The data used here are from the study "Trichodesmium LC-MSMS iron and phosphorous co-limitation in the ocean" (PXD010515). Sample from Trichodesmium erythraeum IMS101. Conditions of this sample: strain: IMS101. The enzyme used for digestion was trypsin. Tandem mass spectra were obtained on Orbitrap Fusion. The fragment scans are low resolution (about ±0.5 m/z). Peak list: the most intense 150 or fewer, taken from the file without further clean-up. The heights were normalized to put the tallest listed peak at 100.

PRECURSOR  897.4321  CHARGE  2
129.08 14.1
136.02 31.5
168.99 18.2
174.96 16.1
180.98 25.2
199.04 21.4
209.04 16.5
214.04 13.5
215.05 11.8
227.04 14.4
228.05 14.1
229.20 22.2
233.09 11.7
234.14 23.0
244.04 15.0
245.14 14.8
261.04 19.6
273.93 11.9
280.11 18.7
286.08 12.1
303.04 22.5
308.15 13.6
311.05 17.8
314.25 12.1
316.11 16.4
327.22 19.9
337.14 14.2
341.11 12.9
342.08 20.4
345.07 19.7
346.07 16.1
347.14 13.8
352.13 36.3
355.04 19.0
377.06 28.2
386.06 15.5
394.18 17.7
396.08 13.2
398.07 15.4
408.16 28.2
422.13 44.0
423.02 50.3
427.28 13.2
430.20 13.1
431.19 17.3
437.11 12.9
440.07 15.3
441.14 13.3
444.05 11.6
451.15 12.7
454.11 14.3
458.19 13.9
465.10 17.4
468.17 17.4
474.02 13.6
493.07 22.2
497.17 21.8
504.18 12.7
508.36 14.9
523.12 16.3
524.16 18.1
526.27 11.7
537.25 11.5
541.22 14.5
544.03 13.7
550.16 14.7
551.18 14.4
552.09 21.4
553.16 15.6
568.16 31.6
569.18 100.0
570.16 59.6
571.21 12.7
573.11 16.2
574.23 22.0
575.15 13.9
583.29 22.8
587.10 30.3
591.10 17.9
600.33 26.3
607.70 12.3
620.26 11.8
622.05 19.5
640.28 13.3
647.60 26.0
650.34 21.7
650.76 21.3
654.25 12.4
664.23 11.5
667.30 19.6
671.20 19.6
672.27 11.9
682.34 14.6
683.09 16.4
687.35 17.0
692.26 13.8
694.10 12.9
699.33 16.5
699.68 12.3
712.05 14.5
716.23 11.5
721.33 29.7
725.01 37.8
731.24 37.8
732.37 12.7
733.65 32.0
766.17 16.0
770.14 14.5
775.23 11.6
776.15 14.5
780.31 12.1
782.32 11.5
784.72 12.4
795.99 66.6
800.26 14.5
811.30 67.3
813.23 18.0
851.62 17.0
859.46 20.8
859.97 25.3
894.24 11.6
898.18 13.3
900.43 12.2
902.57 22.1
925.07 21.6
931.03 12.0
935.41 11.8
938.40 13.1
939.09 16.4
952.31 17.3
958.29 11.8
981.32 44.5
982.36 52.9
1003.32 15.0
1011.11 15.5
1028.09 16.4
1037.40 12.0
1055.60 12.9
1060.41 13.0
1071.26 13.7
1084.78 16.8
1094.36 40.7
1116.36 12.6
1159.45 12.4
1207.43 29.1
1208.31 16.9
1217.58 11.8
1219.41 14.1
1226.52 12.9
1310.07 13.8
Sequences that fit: {"EPVNFLISYYC[Carbamidomethyl]FNK": 0.99}
Molecular formula: C85H120N18O23S
Monoisotopic mass: 1792.8494 Da
Intensity explained: 23%
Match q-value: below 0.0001
Measured neutral mass: 1792.850 Da
Order not shown by the fragments: E1-P2, V3-N4, N13-K14
What each peak is: y2 (261.04) | y3 (408.16) | y4 (568.16) | y5 (731.24) | y6 (894.24) | y7 (981.32) | y8 (1094.36) | y9 (1207.43) | b2 (227.04) | b4 (440.07) | b5 (587.10) | b8 (900.43) | b10 (1226.52) | y2-NH3 (244.04) | y4-H2O (550.16) | b2-H2O (209.04) | b3-H2O (308.15) | b4-H2O (422.13) | b4-NH3 (423.02) | b5-H2O (569.18) | b6-H2O (682.34) | a2 (199.04) | imm Y (136.02) | y5 iso1 (732.37) | y9 iso1 (1208.31)